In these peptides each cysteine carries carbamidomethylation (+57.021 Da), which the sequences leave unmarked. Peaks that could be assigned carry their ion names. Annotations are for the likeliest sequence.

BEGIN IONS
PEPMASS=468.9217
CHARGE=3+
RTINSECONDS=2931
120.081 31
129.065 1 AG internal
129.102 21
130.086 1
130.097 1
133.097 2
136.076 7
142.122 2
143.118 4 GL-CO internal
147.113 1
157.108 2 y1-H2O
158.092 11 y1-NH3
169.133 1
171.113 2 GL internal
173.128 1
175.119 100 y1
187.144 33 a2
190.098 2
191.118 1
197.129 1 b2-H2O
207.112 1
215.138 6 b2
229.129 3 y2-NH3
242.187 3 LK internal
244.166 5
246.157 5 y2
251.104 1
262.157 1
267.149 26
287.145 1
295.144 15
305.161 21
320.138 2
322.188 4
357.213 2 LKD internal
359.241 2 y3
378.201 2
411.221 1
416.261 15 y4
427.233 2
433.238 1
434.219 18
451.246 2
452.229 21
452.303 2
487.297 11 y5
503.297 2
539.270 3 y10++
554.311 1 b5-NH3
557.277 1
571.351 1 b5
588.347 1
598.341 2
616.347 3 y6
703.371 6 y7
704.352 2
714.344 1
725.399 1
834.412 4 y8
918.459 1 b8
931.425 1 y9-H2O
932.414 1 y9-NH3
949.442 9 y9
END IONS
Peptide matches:
- TILKDMSEAGLAR: 99%
Modifications: none; Elemental formula: C59H105N17O20S; Bonds covered: 11 of 12; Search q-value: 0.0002; Measured neutral mass: 1403.743 Da

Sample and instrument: Digestion: trypsin. Spectrometer: Q Exactive HF.